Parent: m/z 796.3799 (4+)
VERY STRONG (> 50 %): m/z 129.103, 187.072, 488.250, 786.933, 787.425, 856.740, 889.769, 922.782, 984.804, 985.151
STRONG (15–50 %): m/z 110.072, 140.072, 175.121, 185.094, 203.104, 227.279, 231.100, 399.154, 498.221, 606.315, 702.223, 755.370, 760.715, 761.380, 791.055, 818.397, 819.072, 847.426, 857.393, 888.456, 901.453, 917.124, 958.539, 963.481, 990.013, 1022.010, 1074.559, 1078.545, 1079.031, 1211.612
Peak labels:
y1: 175.121
y4: 488.250
y8: 888.456
y10: 1074.559
y11: 1211.612
y11²⁺: 606.315
y18²⁺: 1022.010
y19²⁺: 1078.545
y21³⁺: 818.397
y22³⁺: 856.740
y23³⁺: 889.769
y24³⁺: 922.782
y26³⁺: 984.804
b2: 231.100
b4-H2O: 399.154
b5-H2O: 498.221
a2: 203.104
int PS: 185.094
int GE: 187.072
imm(H): 110.072
Interpretation: ETGEVVDC(cam)HLSDM(ox)LQQLHSVNASKPSER [highly likely]
Modified residues: carbamidomethylation on C8 and oxidation on M13
Precursor error: +4.3 ppm
Matched intensity: 53%
Bond coverage: 12 of 27
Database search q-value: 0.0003
Organism: Homo sapiens
Precursor neutral mass: 3181.490 Da

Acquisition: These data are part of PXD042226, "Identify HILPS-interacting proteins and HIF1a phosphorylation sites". Sample organism: Homo sapiens. The peptides come from proteins digested with trypsin. MS/MS on Q Exactive, fragmentation by HCD.